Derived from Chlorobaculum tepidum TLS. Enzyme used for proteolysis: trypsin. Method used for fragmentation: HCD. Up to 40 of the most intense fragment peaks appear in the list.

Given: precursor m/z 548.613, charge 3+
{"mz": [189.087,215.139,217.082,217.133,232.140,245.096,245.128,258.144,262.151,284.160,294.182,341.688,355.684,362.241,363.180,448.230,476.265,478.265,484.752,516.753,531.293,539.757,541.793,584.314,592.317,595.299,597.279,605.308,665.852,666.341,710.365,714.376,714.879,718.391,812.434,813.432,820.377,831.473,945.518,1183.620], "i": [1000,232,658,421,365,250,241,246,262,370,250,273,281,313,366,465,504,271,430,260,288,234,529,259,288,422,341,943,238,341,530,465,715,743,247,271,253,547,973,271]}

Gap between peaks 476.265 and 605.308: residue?
Measured gap 129.043 versus residue mass 129.043: a match to glutamate (E).

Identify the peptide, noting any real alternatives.
SEPFTHNLLELMGR, 0.99

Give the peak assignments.
189.09  a2
217.08  b2
217.13  int. PF-CO
232.14  y2
245.13  int. PF
363.18  y3
476.27  y4
541.79  y9^2
592.32  y10^2
597.28  int. PFTHN
605.31  y5
665.85  y11^2
710.37  int. PFTHNL
714.38  y12^2
714.88  y12^2 M+1
718.39  y6
831.47  y7
945.52  y8
1183.62  y10

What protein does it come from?
Pseudouridine synthase (rluD, Q8KCW1), residues 269 to 282.

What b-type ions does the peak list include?
b2.

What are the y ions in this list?
y2, y3, y4, y5, y6, y7, y8, y9, y10, y11 and y12.